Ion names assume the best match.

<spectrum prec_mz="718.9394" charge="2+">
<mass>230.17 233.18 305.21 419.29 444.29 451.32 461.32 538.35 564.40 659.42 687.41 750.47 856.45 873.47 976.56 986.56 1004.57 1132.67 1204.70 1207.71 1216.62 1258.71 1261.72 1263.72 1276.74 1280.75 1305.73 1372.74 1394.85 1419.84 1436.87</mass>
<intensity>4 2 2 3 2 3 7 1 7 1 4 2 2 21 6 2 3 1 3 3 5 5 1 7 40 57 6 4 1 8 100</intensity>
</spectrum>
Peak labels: 451.32: y(1), 564.40: y(2), 750.47: y(4), 976.56: y(6), 461.32: b(1), 687.41: b(3), 873.47: b(5), 986.56: b(6), 856.45: b(5)-NH3, 659.42: a(3), 1436.87: p, 305.21: cleaved tag
Possible sequences:
- (tmtpro)-RPEADLK(tmtpro), very high, 99%
PTMs: a TMTpro tag on the N-terminus and a TMTpro tag on K7 | Chemical formula: C51[13C]14H111N13[15N]4O18 | Mass error: -0.1 ppm | Bond coverage: 4 of 6 | Order not shown by the fragments: P2-E3, A4-D5

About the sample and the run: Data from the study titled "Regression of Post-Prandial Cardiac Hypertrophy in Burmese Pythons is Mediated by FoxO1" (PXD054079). Taxonomy: Python bivittatus. Recorded for this sample: material: heart ventricle tissue; mixed: pooled feeding timepoints (TMT multiplex). Digestion enzyme: trypsin. MS/MS acquired on Q Exactive HF-X. Multiply charged fragments may be listed at their singly charged m/z, since the data were charge-deconvoluted.